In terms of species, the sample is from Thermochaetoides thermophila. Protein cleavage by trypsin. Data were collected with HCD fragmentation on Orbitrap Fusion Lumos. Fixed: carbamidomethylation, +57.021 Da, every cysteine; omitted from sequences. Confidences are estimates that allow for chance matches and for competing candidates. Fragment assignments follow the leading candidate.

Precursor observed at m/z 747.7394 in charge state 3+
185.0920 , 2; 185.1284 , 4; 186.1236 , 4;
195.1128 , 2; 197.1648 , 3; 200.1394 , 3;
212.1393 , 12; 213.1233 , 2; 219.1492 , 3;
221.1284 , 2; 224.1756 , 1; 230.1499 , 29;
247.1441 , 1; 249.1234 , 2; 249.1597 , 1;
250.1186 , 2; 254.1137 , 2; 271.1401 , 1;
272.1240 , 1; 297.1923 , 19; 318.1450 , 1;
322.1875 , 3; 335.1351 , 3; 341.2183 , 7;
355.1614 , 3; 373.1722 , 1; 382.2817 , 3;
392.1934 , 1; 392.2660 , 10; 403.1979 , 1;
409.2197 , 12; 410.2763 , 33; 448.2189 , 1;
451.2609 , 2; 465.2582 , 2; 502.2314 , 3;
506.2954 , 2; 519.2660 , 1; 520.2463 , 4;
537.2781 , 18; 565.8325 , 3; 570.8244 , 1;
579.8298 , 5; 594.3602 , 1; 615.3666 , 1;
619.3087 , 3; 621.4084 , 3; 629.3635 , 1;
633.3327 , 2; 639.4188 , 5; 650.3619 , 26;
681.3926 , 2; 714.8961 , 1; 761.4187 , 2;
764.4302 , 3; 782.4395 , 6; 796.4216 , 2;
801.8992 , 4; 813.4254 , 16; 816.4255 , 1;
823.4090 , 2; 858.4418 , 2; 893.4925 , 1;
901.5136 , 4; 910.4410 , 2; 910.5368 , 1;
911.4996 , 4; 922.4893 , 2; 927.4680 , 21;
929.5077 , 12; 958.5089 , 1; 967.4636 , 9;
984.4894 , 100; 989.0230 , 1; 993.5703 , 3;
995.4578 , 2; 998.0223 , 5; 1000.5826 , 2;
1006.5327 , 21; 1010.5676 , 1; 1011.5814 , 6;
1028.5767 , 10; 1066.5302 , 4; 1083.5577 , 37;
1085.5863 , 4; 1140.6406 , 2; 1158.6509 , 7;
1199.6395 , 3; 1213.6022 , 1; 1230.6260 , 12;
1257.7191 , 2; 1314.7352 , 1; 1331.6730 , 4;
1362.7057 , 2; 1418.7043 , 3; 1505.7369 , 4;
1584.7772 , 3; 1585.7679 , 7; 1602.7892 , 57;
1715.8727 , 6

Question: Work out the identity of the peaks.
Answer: 984.4894 (y8); 1602.7892 (y14); 1083.5577 (y9); 410.2763 (internal PAKL); 230.1499 (b2); 650.3619 (y5); 1006.5327 (y18++); 927.4680 (y7); 297.1923 (internal KPA); 537.2781 (y4); 813.4254 (y6); 212.1393 (b2-H2O); 1230.6260 (y10); 409.2197 (y3); 967.4636 (y8-NH3); 1585.7679 (y14-NH3); 1158.6509 (b11); 1011.5814 (b10); 1715.8727 (y15); 998.0223 (y18-NH3++); 639.4188 (b6); 579.8298 (b11++); 1331.6730 (y11); 520.2463 (y4-NH3); 1505.7369 (y13); 1066.5302 (y9-NH3); 801.8992 (y14++); 1418.7043 (y12); 200.1394 (internal AK); 322.1875 (y2); 219.1492 (internal FV-CO); 619.3087 (internal PSSTFV); 335.1351 (internal GNY); 993.5703 (b10-H2O); 1584.7772 (y14-H2O); 621.4084 (b6-H2O); 858.4418 (y15++); 185.0920 (internal PS); 922.4893 (y16++); 1257.7191 (b12); 910.4410 (y7-NH3); 221.1284 (internal TF-CO); 1140.6406 (b11-H2O); 506.2954 (b10++); 249.1234 (internal TF); 213.1233 (b2-NH3); 254.1137 (internal PSS-H2O); 796.4216 (b15++); 633.3327 (y5-NH3); 1213.6022 (y10-NH3); 373.1722 (internal PSST); 910.5368 (b9); 570.8244 (b11-H2O++); 629.3635 (b12++); 272.1240 (internal PSS); 594.3602 (internal PAKLPS); 448.2189 (internal GNYL); 271.1401 (internal VGN); 519.2660 (y4-H2O); 714.8961 (b14++); 247.1441 (internal FV); 1314.7352 (b13); 392.1934 (y3-NH3)

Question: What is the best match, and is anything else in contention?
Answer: {"TKPAKLPSSTFVGNYLQSFR": "almost certain"}

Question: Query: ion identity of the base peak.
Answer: The ion y8 accounts for m/z 984.4894: the last 8 residues (GNYLQSFR), charge 1+.

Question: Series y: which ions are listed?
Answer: y2, y3, y4, y5, y6, y7, y8, y9, y10, y11, y12, y13, y14, y15, y16 and y18.

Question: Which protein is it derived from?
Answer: Mitochondrial import receptor subunit-like protein (CTHT_0062880, G0SE88, Chaetomium thermophilum), residues 257 to 276.

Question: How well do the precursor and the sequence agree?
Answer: The calculated value is m/z 747.7391, and the resulting error is +0.5 ppm.